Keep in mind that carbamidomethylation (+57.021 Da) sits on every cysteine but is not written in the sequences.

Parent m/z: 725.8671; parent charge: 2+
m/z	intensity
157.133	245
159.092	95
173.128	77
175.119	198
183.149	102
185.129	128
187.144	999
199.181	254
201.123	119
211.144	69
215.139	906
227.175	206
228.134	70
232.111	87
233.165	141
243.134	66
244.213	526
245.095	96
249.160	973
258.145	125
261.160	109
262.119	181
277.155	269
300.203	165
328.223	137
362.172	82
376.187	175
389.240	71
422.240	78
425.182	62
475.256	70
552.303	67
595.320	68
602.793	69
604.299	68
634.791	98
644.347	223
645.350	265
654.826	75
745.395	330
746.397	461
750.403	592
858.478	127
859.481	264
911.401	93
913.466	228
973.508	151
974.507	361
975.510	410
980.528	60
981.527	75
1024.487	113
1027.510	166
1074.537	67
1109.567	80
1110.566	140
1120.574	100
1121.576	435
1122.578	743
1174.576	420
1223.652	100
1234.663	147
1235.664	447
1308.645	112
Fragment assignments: 389.240 -> y3+ +LEK, 552.303 -> y4+ +Y, 750.403 -> y6+ +PT, 913.466 -> y7+ +Y, 1027.510 -> y8+ +N, 1174.576 -> y9+ +F, 277.155 -> b2+ +YI, 258.145 -> y2-H2O+, 249.160 -> a2+, 362.172 -> int(YPT), 425.182 -> int(FNY), 475.256 -> int(PTYL), 604.299 -> int(PTYLE)
Possible peptides:
1. YIFNYPTYLEK - almost certain, 99%
Modified residues: none
Calculated monoisotopic mass: 1449.7180 Da
Precursor error: +1.1 ppm
Intensity explained: 23%
Backbone bonds with an ion: 6 of 10
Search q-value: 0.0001
Protein's organism: Entamoeba histolytica
Residues whose order the peaks leave open: Y1-I2, P6-T7, L9-K11
Further peaks fit a co-eluting peptide: TIIFDITGGNQIR/2 at m/z 724.40, with 175.119 -> y1+, 215.139 -> b2+, 328.223 -> b3+, 644.347 -> y6+, 745.395 -> y7+, 858.478 -> y8+, 973.508 -> y9+, 1120.574 -> y10+

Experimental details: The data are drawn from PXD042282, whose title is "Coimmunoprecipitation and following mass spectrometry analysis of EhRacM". This sample is of Entamoeba histolytica HM-1:IMSS origin. Conditions of this sample: strain: HM-1:IMSS; material: trophozoites; genotype: empty vector (pEhEx-HA mock); treatment: DSP crosslinking; medium: BIS medium; extract: anti-HA co-immunoprecipitation eluate. The peptides come from proteins digested with trypsin. Measurements were performed with Orbitrap Fusion Lumos as the instrument.